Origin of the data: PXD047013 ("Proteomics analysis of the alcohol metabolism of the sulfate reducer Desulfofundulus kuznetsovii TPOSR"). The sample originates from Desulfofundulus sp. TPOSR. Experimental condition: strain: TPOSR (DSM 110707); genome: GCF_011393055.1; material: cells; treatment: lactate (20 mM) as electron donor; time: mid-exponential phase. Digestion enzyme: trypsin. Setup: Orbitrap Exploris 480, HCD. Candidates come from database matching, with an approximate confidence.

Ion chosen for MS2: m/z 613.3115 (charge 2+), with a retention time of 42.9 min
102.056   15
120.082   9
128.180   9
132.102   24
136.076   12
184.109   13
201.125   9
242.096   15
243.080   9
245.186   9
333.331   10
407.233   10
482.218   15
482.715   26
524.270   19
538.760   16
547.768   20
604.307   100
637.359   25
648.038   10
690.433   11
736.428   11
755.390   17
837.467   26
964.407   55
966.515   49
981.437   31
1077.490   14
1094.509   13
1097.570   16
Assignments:
- y1+, 132.102
- y2+, 245.186
- y5+, 524.270
- y6+, 637.359
- y7+, 736.428
- y8+, 837.467
- y9+, 966.515
- y10+, 1097.570
- b9+, 981.437
- b10+, 1094.509
- b2-H2O+, 242.096
- b2-NH3+, 243.080
- b9-NH3+, 964.407
- b10-NH3+, 1077.490
- p-H2O++, 604.307
- TV internal, 201.125
- imm(E), 102.056
Putative peptide: QMETVLGAEII with a sodium ion in place of a proton (+21.982 Da); the site is not settled (fairly high, 90%)
Source protein: Nicotinamidase/pyrazinamidase (SAMN02745219_00961, A0A1M6DL03)